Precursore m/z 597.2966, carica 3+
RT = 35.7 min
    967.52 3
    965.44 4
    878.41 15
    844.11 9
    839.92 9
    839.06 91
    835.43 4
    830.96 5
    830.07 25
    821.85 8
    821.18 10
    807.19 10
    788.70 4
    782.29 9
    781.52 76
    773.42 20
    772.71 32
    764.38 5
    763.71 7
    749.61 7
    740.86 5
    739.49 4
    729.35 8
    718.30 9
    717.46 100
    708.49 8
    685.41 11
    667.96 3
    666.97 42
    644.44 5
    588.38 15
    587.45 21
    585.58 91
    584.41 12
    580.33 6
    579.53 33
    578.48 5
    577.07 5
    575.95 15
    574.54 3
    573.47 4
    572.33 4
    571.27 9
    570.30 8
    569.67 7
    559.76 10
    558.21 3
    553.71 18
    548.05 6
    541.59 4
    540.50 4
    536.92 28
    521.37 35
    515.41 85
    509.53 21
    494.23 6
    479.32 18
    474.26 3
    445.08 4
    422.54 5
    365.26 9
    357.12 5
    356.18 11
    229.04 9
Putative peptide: IDQTM[+15.9949]IDLDGTPNKGR, secure, 99%
Mods: oxidation on M5
Explained intensity: 45%
Neutral mass: 1788.868 Da
Residues whose order the peaks leave open: M5-I6, L8-D9, G10-T11, N13-R16
Interpreted peaks: 717.46 = y13 2+, 839.06 = y15 2+, 781.52 = y14 2+, 666.97 = y12 2+, 521.37 = y14 3+, 536.92 = y10 2+, 830.07 = y15-H2O 2+, 479.32 = y9 2+, 584.41 = y11-H2O 2+, 559.76 = b10 2+ or y15 3+, 571.27 = y5, 229.04 = b2, 365.26 = y7 2+, 729.35 = y7, 708.49 = y13-H2O 2+, 572.33 = y5 isotope, 474.26 = y4

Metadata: The sample was digested using trypsin. Which instrument and fragmentation? LTQ Orbitrap Velos and CID. Fragment masses are of low resolution, good to about 0.5 m/z.